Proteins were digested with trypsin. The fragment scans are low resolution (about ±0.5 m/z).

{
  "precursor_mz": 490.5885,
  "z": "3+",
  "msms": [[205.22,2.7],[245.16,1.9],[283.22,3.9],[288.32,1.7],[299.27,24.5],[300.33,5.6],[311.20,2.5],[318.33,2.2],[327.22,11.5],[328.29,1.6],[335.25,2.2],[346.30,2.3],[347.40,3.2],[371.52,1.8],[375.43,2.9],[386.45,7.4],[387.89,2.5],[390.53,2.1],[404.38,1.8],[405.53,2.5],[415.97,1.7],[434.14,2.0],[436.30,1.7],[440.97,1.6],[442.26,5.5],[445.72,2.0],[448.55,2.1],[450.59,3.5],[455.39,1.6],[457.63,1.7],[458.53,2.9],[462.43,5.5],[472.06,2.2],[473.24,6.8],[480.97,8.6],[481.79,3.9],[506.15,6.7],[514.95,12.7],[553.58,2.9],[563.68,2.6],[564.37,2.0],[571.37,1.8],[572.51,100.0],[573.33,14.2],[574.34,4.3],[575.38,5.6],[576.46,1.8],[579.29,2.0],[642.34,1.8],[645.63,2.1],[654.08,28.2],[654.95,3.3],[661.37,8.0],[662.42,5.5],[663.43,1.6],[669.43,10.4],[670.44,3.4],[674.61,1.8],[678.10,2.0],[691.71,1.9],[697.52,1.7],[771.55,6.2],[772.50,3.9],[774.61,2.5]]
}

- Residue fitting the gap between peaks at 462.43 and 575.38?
  A residue mass of 113.08, that of leucine or isoleucine (L/I), matches the observed gap of 112.95.

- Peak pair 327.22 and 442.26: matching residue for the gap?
  The two peaks differ by 115.04; this matches aspartate (D), residue mass 115.03.

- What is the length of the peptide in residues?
  Residue count: 12.

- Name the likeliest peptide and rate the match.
  YYDEKPVIDSLK, probability 0.99

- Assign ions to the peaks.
  y(3) at 347.40, y(4) at 462.43, y(5) at 575.38, y(7) at 771.55, y(7)(2+) at 386.45, y(9)(2+) at 514.95, y(10)(2+) at 572.51, y(11)(2+) at 654.08, b(2) at 327.22, b(3) at 442.26, a(2) at 299.27, y(5) 13C at 576.46, y(7) 13C at 772.50

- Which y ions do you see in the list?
  y3, y4, y5, y7, y9, y10 and y11.

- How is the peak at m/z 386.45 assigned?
  The ion y(7)(2+) accounts for m/z 386.45: the last 7 residues (PVIDSLK), charge 2+.